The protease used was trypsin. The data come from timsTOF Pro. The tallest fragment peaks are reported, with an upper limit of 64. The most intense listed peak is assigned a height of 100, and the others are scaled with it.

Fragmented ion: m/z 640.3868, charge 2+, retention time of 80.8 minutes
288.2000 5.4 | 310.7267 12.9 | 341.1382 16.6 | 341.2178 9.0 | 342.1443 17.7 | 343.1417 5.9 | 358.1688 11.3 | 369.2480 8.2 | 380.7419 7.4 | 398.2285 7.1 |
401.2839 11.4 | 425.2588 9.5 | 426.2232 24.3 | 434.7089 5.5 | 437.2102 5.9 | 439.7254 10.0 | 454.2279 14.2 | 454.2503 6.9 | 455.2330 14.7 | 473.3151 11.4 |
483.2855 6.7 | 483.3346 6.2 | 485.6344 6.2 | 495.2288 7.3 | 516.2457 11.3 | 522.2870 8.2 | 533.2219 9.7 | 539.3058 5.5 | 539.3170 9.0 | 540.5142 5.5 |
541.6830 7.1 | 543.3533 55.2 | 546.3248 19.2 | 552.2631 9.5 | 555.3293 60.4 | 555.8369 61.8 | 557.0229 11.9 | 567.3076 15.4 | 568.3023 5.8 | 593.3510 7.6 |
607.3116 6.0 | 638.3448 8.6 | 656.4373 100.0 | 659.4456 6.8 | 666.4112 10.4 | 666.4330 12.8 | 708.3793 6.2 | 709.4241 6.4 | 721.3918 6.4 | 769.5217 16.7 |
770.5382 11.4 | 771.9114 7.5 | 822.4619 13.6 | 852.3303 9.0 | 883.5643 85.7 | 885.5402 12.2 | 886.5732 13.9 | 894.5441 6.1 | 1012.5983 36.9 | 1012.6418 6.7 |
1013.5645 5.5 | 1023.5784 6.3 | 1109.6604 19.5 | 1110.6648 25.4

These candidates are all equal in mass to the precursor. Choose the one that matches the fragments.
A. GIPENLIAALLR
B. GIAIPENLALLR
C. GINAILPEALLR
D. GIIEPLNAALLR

Best fit: A

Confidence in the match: 99%
Fragment matches: 288.2000 [y2+], 341.2178 [int NLI], 369.2480 [int LIAA], 401.2839 [y3+], 454.2279 [int IPEN], 543.3533 [y5+], 546.3248 [y10-H2O++], 555.3293 [y10++], 567.3076 [int PENLI], 607.3116 [b6-NH3+], 638.3448 [int PENLIA], 656.4373 [y6+], 769.5217 [y7+], 883.5643 [y8+], 1012.5983 [y9+], 1109.6604 [y10+], 1110.6648 [y10+ isotope]